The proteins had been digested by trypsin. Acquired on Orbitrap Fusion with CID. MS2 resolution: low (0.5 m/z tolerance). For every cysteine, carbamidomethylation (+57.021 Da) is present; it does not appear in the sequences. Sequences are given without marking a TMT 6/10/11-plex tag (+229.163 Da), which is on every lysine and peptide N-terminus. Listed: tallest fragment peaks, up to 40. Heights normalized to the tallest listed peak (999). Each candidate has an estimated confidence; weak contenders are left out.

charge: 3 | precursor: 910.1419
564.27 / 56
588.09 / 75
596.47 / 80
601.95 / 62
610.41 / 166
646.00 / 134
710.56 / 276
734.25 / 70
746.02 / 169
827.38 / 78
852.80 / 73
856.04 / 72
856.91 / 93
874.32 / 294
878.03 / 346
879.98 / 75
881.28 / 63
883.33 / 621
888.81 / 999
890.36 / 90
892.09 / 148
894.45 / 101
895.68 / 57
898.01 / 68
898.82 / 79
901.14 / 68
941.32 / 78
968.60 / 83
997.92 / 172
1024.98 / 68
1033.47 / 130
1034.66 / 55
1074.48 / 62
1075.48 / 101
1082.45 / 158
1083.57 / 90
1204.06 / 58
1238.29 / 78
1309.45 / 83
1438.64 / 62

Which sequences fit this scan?
#1 LALVNNNNHAEAYNNLAVLEM(+15.99)R - 0.99

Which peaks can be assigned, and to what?
564.27 [y4]; 610.41 [b9^2]; 710.56 [b11^2]; 734.25 [y6]; 746.02 [b12^2]; 827.38 [b13^2]; 941.32 [b15^2]; 968.60 [b7]; 997.92 [b16^2]; 1033.47 [b17^2]; 1075.48 [y9]; 1082.45 [b8]; 1083.57 [b8 M+1]; 1204.06 [b20^2]; 1238.29 [y10]; 1309.45 [y11]; 1438.64 [y12]

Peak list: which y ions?
y4, y6, y9, y10, y11 and y12.

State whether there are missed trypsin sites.
Missed sites: 0.

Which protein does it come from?
Tetratricopeptide repeat protein 8 (TTC8, Q8TAM2), residues 448 to 469.

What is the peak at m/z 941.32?
The peak at m/z 941.32 is b15^2: the first 15 residues (LALVNNNNHAEAYNN), charge 2+.